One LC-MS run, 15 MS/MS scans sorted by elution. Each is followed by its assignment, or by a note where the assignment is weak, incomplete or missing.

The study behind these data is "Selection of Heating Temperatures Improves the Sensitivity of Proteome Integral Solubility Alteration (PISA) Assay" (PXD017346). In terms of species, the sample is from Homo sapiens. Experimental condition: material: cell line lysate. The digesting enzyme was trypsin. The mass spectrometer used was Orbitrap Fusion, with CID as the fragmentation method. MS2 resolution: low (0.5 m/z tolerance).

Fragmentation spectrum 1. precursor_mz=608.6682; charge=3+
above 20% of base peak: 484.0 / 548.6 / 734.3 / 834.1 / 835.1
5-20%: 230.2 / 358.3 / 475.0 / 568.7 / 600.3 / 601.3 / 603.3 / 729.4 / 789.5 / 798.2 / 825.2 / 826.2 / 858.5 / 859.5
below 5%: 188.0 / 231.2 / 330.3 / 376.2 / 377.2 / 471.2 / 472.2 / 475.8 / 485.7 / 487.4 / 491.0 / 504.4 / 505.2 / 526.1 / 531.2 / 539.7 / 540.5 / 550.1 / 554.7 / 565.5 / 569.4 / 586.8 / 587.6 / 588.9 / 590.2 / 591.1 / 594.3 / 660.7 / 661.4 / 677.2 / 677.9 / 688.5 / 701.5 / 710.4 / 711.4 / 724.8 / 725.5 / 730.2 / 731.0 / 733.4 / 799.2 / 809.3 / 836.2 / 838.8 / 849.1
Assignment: no peptide assigned

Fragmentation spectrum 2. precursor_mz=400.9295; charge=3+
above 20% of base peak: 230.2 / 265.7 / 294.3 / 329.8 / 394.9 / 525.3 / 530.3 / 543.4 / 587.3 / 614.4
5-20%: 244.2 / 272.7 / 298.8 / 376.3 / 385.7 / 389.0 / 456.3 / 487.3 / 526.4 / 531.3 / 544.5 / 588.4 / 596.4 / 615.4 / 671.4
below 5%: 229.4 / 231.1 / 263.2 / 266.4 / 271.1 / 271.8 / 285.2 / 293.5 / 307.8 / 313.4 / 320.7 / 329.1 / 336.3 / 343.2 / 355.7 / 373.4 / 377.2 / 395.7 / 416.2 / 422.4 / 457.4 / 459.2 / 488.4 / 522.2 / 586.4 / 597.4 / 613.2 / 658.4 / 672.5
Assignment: [TMT6plex]-LLSAGAT[Dehydrated]K[TMT6plex], probability 0.90
Theoretical neutral mass: 1199.7644 Da
Source protein: Ribose-phosphate pyrophosphokinase 2 (PRPS2, P11908)
Taxon: Homo sapiens
Ions assigned: 376.3 y1 | 459.2 y2 | 230.2 y2(2+) | 530.3 y3 | 265.7 y3(2+) | 587.3 y4 | 294.3 y4(2+) | 658.4 y5 | 329.8 y5(2+) | 373.4 y6(2+) | 343.2 b1 | 456.3 b2 | 543.4 b3 | 614.4 b4 | 307.8 b4(2+) | 671.4 b5 | 336.3 b5(2+) | 525.3 b3-H2O | 596.4 b4-H2O | 298.8 b4-H2O(2+) | 394.9 parent-H2O(3+) | 377.2 y1 13C | 457.4 b2 13C | 526.4 b3-H2O 13C | 531.3 y3 13C | 544.5 b3 13C | 588.4 y4 13C | 597.4 b4-H2O 13C | 615.4 b4 13C | 672.5 b5 13C

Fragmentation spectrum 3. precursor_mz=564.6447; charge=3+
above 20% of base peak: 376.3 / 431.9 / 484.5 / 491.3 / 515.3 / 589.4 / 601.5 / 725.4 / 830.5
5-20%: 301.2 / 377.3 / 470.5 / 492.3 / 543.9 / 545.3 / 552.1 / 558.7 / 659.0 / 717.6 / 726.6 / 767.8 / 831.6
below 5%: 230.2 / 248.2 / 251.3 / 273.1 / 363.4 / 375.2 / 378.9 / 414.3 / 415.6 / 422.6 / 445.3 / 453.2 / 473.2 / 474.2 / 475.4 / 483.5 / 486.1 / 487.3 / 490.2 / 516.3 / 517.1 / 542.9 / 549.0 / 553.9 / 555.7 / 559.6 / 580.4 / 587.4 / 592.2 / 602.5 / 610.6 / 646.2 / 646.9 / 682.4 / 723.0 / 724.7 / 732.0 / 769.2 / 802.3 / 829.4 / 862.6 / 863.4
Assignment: [TMT6plex]-VADMALHYAN[Deamidated]K[TMT6plex], probability 0.99
Theoretical neutral mass: 1690.9118 Da
Source protein: T-complex protein 1 subunit theta (CCT8, P50990)
Taxon: Homo sapiens
Ions assigned: 376.3 y1 | 491.3 y2 | 725.4 y4 | 862.6 y5 | 589.4 y8(2+) | 646.9 y9(2+) | 515.3 b3 | 646.2 b4 | 830.5 b6 | 484.5 b7(2+) | 601.5 b9(2+) | 659.0 b10(2+) | 473.2 y2-H2O | 545.3 y3-NH3 | 475.4 b7-H2O(2+) | 301.2 a1 | 431.9 y5(2+) or y9(3+) | 558.7 parent-H2O(3+) | 377.3 y1 13C | 492.3 y2 13C | 516.3 b3 13C | 726.6 y4 13C | 831.6 b6 13C | 863.4 y5 13C

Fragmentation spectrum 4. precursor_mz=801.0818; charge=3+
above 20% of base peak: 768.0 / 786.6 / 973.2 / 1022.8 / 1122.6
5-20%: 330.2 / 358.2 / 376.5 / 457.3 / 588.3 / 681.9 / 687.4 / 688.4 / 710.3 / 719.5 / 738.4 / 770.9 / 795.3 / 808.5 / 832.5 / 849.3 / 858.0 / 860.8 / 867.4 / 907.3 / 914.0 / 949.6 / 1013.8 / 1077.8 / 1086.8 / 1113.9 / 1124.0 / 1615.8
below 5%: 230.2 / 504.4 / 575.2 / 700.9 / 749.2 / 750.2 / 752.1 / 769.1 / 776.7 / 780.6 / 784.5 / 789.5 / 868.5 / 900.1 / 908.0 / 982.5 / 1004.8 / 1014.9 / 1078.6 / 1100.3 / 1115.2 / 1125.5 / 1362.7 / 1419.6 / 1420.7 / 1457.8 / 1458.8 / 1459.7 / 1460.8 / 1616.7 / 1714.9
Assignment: [TMT6plex]-QVMVVPVGPTC[Carbamidomethyl]DEYAQK[TMT6plex] with a sodium ion in place of a proton (+21.982 Da) (unlocalised), probability 0.90
Source protein: Threonine--tRNA ligase 1, cytoplasmic (TARS1, P26639)
Taxon: Homo sapiens
Ions assigned: 504.4 y2 | 575.2 y3 | 738.4 y4 | 867.4 y5 | 1362.7 y9 | 681.9 y9(2+) | 1419.6 y10 | 710.3 y10(2+) | 1615.8 y12 | 808.5 y12(2+) | 1714.9 y13 | 858.0 y13(2+) | 907.3 y14(2+) | 973.2 y15(2+) | 1022.8 y16(2+) | 358.2 b1 | 457.3 b2 | 588.3 b3 | 687.4 b4 | 786.6 b5 | 982.5 b7 | 768.0 b12(2+) | 832.5 b13(2+) | 914.0 b14(2+) | 949.6 b15(2+) | 330.2 a1 | 1013.8 b16(2+) or y16-H2O(2+) | 688.4 b4 13C | 868.5 y5 13C | 1420.7 y10 13C | 1616.7 y12 13C

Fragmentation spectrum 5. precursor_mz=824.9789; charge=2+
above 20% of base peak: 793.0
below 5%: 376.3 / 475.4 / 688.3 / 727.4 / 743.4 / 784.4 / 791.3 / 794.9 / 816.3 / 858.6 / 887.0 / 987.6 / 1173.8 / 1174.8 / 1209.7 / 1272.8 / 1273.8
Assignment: [TMT6plex]-M[Oxidation]VWEGLNVVK[TMT6plex], probability 0.90
Theoretical neutral mass: 1647.9424 Da
Termini: one end was not made by the enzyme
Ions assigned: 376.3 y1 | 475.4 y2 | 858.6 y6 | 1173.8 y8 | 1273.8 b9

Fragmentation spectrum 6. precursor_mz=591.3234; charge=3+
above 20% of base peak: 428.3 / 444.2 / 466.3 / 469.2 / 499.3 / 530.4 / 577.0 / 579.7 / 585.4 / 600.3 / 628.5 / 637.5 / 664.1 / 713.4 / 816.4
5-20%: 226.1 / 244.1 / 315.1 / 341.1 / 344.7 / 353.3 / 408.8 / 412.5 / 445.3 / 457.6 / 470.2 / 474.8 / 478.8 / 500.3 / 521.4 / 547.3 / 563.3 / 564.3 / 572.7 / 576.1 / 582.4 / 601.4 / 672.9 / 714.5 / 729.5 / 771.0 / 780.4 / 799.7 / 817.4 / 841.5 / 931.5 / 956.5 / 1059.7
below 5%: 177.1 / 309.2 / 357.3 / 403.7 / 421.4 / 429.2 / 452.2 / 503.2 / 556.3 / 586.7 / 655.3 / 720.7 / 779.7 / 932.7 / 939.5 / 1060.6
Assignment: [TMT6plex]-VDFPQDQLTALT[Dehydrated]GR, probability 0.90
Theoretical neutral mass: 1770.9467 Da
Source protein: Malate dehydrogenase, mitochondrial (MDH2, P40926)
Taxon: Homo sapiens
Ions assigned: 315.1 y3 | 428.3 y4 | 499.3 y5 | 600.3 y6 | 713.4 y7 | 357.3 y7(2+) | 841.5 y8 | 421.4 y8(2+) | 956.5 y9 | 478.8 y9(2+) | 444.2 b2 | 816.4 b5 | 408.8 b5(2+) | 931.5 b6 | 466.3 b6(2+) | 1059.7 b7 | 530.4 b7(2+) | 586.7 b8(2+) | 637.5 b9(2+) | 672.9 b10(2+) | 729.5 b11(2+) | 771.0 b12(2+) | 939.5 y9-NH3 | 521.4 b7-H2O(2+) | 628.5 b9-H2O(2+) | 563.3 a3 | 582.4 y6-H2O or y11-H2O(2+) | 585.4 parent-H2O(3+) | 429.2 y4 13C | 445.3 b2 13C | 500.3 y5 13C | 601.4 y6 13C | 714.5 y7 13C | 817.4 b5 13C | 932.7 b6 13C | 1060.6 b7 13C

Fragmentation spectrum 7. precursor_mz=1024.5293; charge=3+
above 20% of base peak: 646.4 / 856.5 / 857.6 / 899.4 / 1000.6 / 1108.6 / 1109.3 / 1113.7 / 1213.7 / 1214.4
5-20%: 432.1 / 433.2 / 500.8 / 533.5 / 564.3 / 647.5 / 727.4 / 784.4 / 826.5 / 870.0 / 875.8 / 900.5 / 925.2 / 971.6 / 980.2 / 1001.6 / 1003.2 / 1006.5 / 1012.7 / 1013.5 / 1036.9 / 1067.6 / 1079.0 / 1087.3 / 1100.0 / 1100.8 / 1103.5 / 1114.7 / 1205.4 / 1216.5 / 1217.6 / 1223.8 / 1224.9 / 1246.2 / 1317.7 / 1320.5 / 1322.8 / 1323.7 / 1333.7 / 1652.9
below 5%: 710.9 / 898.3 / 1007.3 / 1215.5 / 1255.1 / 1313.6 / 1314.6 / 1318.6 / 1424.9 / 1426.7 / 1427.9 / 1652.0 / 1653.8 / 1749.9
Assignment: [TMT6plex]-SDTIPIPNGVVTNNSGYITN[Deamidated]GYMGK[TMT6plex], probability 0.99
Theoretical neutral mass: 3070.5687 Da
Source protein: FMR1-interacting protein NUFIP2 (NUFIP2, Q7Z417)
Taxon: Homo sapiens
Ions assigned: 433.2 y2 | 564.3 y3 | 727.4 y4 | 784.4 y5 | 899.4 y6 | 1000.6 y7 | 500.8 y7(2+) | 1113.7 y8 | 1333.7 y10 | 710.9 y11(2+) | 1749.9 y14 | 875.8 y14(2+) | 925.2 y15(2+) | 1003.2 y17(2+) | 1108.6 y19(2+) | 1213.7 y21(2+) | 432.1 b2 | 533.5 b3 | 646.4 b4 | 856.5 b6 | 1067.6 b8 | 1223.8 b10 | 1322.8 b11 | 1652.0 b14 | 826.5 b14(2+) | 870.0 b15(2+) | 980.2 b17(2+) | 1036.9 b18(2+) | 1087.3 b19(2+) | 1100.0 y19-H2O(2+) or y19-NH3(2+) | 647.5 b4 13C | 857.6 b6 13C | 900.5 y6 13C | 1001.6 y7 13C | 1114.7 y8 13C | 1224.9 b10 13C | 1323.7 b11 13C | 1652.9 b14 13C

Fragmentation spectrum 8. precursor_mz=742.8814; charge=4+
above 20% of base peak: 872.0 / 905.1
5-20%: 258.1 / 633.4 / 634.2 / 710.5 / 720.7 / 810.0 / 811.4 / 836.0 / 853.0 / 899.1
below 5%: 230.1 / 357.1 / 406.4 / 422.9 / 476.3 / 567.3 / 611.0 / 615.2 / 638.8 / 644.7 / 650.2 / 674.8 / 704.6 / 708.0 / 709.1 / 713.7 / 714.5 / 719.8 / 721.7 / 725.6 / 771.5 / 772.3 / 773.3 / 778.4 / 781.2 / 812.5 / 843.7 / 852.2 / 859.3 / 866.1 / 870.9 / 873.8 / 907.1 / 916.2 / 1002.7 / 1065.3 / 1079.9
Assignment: AWVWNTHADFADEC[Carbamidomethyl]PK[TMT6plex]PELLAIR, probability 0.90
Theoretical neutral mass: 2967.4904 Da
Source protein: Ran-specific GTPase-activating protein (RANBP1, P43487)
Taxon: Homo sapiens
Ions assigned: 811.4 y7 | 633.4 y9(2+) | 258.1 b2 | 812.5 y7 13C

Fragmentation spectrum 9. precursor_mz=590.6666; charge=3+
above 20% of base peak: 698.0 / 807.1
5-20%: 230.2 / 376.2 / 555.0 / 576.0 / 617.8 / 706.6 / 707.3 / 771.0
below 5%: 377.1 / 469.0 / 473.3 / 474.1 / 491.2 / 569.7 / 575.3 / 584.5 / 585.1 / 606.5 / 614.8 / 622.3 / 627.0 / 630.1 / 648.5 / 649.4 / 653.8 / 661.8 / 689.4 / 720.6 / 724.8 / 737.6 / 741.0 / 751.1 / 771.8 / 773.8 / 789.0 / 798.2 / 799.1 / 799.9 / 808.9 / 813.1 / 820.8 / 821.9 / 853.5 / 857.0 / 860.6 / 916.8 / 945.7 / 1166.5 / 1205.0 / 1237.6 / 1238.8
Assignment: no reliable match

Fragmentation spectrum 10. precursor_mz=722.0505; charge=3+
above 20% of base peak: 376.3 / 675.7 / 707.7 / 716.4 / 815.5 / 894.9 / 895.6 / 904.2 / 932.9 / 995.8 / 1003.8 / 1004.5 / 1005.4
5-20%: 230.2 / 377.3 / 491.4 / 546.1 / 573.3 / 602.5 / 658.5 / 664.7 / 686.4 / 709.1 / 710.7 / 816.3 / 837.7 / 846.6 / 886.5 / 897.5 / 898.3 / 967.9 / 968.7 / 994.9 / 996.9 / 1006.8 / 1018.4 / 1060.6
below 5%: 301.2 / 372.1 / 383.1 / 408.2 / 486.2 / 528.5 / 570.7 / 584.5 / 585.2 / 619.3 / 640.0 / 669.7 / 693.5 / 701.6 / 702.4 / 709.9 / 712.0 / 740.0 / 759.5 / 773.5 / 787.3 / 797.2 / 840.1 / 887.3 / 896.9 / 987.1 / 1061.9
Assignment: [TMT6plex]-AANSLEAFIFETQDK[TMT6plex] with a sodium ion in place of a proton (+21.982 Da) (unlocalised), probability 0.90
Source protein: Hypoxia up-regulated protein 1 (HYOU1, Q9Y4L1)
Taxon: Homo sapiens
Ions assigned: 376.3 y1 | 491.4 y2 | 619.3 y3 | 1018.4 y6 | 640.0 y8(2+) | 675.7 y9(2+) | 740.0 y10(2+) | 840.1 y12(2+) | 932.9 y14(2+) | 301.2 b1 | 372.1 b2 | 486.2 b3 | 573.3 b4 | 686.4 b5 | 815.5 b6 | 886.5 b7 | 773.5 b12(2+) | 837.7 b13(2+) | 894.9 b14(2+) | 602.5 y3-NH3 | 702.4 y4-H2O | 658.5 a5 | 716.4 parent-H2O(3+) | 377.3 y1 13C | 816.3 b6 13C | 887.3 b7 13C

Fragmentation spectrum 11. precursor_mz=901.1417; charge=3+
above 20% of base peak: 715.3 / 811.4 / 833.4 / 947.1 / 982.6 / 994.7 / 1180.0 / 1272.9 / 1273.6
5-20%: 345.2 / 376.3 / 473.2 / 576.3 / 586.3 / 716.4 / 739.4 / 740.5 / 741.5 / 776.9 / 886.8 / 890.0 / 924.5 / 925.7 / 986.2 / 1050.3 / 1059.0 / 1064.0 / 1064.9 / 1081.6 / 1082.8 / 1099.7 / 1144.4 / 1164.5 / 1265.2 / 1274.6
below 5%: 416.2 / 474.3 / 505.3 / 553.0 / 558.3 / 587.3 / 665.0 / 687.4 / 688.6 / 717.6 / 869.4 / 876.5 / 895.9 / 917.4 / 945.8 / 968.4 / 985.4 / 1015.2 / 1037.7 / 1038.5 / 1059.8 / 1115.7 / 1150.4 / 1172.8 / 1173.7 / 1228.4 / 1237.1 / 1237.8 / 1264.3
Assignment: not identified

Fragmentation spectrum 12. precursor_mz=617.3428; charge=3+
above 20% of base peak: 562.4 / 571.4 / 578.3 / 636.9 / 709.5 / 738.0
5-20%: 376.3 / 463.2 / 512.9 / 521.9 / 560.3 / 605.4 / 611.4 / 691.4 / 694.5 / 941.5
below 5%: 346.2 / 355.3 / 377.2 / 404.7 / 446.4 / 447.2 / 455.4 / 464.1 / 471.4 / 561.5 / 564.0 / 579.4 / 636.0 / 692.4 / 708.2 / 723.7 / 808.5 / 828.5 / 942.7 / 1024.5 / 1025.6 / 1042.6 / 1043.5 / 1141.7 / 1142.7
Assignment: [TMT6plex]-PLC[Carbamidomethyl]DLLTVMDSK[TMT6plex], probability 0.99
Theoretical neutral mass: 1849.0095 Da
Ions assigned: 376.3 y1 | 463.2 y2 | 578.3 y3 | 709.5 y4 | 355.3 y4(2+) | 808.5 y5 | 404.7 y5(2+) | 828.5 b5 | 941.5 b6 | 471.4 b6(2+) | 1042.6 b7 | 521.9 b7(2+) | 1141.7 b8 | 571.4 b8(2+) | 636.9 b9(2+) | 694.5 b10(2+) | 738.0 b11(2+) | 560.3 y3-H2O | 691.4 y4-H2O | 1024.5 b7-H2O | 512.9 b7-H2O(2+) | 562.4 b8-H2O(2+) | 611.4 parent-H2O(3+) | 377.2 y1 13C | 464.1 y2 13C | 561.5 y3-H2O 13C | 579.4 y3 13C | 692.4 y4-H2O 13C | 1025.6 b7-H2O 13C | 1043.5 b7 13C | 1142.7 b8 13C

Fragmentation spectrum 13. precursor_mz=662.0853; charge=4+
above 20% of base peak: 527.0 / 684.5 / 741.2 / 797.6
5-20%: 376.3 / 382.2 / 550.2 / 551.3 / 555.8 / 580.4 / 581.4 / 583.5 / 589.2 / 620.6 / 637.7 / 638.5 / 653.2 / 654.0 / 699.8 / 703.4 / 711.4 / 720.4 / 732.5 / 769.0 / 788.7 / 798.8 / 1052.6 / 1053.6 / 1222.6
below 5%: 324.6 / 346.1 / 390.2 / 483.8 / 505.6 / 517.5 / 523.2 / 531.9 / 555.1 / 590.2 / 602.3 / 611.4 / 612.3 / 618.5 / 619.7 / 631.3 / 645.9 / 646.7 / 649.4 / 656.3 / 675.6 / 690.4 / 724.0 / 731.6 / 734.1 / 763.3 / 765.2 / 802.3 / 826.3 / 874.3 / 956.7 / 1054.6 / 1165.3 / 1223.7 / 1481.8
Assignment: [TMT6plex]-VFIMDNC[Carbamidomethyl]EELIPEYLN[Deamidated]FIR, probability 0.85
Theoretical neutral mass: 2644.3120 Da
Source protein: Heat shock protein HSP 90-alpha (HSP90AA1, P07900)
Taxon: Homo sapiens
Ions assigned: 550.2 y4 | 826.3 y6 | 1052.6 y8 | 527.0 y8(2+) | 583.5 y9(2+) | 769.0 y12(2+) | 589.2 b3 | 720.4 b4 | 684.5 b9(2+) | 741.2 b10(2+) | 797.6 b11(2+) | 703.4 b4-NH3 | 788.7 b11-H2O(2+)

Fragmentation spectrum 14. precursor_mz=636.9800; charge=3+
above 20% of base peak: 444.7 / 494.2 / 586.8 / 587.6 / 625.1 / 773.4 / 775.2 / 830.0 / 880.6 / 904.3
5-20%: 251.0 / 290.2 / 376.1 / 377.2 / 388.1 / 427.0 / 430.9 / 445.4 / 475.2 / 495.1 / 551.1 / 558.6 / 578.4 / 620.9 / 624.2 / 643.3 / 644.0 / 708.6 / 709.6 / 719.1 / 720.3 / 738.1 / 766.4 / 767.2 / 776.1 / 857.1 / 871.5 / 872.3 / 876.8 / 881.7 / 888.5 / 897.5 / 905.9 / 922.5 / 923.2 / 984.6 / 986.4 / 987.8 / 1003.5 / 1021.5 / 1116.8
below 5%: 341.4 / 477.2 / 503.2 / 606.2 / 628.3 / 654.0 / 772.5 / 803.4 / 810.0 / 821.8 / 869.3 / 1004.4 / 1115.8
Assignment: [TMT6plex]-NN[Deamidated]SNDIVNAIMELTM, probability 0.35; alternatively [TMT6plex]-NNSN[Deamidated]DIVNAIMELTM, probability 0.30; alternatively [TMT6plex]-N[Deamidated]NSNDIVNAIMELTM, probability 0.25
Positional isomers that this scan does not fully resolve.
Source protein: Nascent polypeptide-associated complex subunit alpha (NACA, Q13765)
Taxon: Homo sapiens
Ions assigned (best match): 251.0 y2 | 624.2 y5 | 922.5 y8 | 1021.5 y9 | 775.2 b5 | 888.5 b6 | 444.7 b6(2+) | 494.2 b7(2+) | 586.8 b9(2+) | 773.4 b12(2+) | 830.0 b13(2+) | 880.6 b14(2+) | 475.2 y4-H2O | 606.2 y5-H2O | 1003.5 y9-H2O | 643.3 b10(2+) or b4-NH3 | 871.5 b14-H2O(2+) or b6-NH3 | 776.1 b5 13C

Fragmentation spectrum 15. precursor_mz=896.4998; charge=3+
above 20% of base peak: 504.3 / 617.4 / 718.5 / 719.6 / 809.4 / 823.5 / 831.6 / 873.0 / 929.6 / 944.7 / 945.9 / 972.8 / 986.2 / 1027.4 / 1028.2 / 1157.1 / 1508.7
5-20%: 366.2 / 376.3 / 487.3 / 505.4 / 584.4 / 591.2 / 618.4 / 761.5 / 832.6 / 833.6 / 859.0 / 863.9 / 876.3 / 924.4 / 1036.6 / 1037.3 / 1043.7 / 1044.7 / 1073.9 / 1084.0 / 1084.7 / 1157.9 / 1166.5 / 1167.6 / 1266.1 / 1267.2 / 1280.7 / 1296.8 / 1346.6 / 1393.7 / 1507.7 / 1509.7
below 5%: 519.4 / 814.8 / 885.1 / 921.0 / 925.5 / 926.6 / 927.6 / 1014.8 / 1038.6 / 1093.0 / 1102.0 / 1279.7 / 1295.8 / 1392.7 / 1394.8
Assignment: [TMT6plex]-EC[Carbamidomethyl]ANGYLELLDHVLLTLQK[TMT6plex], probability 0.99
Theoretical neutral mass: 2686.4770 Da
Source protein: Talin-1 (TLN1, Q9Y490)
Taxon: Homo sapiens
Ions assigned: 376.3 y1 | 504.3 y2 | 617.4 y3 | 718.5 y4 | 831.6 y5 | 944.7 y6 | 1043.7 y7 | 591.2 y8(2+) | 1295.8 y9 | 924.4 b6 | 1037.3 b7 | 1166.5 b8 | 1279.7 b9 | 1392.7 b10 | 1507.7 b11 | 1157.1 b18(2+) | 487.3 y2-NH3 | 926.6 y6-H2O | 927.6 y6-NH3 | 1084.0 b17-H2O(2+) or b17-NH3(2+) | 505.4 y2 13C | 618.4 y3 13C | 832.6 y5 13C | 925.5 b6 13C | 1167.6 b8 13C